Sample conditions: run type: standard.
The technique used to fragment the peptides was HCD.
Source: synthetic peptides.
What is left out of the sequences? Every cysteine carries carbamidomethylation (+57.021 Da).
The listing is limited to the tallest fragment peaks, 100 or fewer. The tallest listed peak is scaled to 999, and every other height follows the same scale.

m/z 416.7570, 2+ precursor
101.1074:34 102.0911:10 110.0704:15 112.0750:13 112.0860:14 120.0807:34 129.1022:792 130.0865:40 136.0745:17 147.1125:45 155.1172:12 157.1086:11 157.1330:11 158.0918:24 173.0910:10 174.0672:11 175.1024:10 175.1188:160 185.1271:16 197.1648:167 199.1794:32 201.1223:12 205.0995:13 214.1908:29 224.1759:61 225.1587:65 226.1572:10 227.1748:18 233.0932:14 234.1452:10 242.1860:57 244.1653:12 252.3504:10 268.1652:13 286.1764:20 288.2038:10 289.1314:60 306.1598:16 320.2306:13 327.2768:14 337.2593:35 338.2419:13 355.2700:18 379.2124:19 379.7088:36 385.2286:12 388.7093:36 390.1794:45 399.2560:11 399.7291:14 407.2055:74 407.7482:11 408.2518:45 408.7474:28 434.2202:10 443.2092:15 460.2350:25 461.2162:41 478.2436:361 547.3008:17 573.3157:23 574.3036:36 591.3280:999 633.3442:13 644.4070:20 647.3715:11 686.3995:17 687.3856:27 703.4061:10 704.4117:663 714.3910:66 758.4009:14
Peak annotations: 175.1188 y1, 306.1598 y2, 407.2055 y3, 478.2436 y4, 591.3280 y5, 704.4117 y6, 242.1860 b2, 355.2700 b3, 157.1086 y1-18, 158.0918 y1-17, 289.1314 y2-17, 390.1794 y3-17, 460.2350 y4-18, 461.2162 y4-17, 573.3157 y5-18, 574.3036 y5-17, 686.3995 y6-18, 687.3856 y6-17, 224.1759 b2-18, 225.1587 b2-17, 337.2593 b3-18, 338.2419 b3-17, 101.1074 a1, 214.1908 a2, 327.2768 a3, 407.7482 prec-18^2+, 157.1330 internal IA-28, 173.0910 internal AT, 185.1271 internal IA, 199.1794 internal LI-28, 205.0995 internal TM-28, 227.1748 internal LI, 233.0932 internal TM, 268.1652 internal IAT-18, 286.1764 internal IAT, 112.0860 imm. R-17
Proposed sequence: KLIATMR - very high
PTMs: none
Monoisotopic mass: 831.5000 Da
Explained intensity: 65%
Neutral mass: 831.499 Da
Residues the ladder does not order: none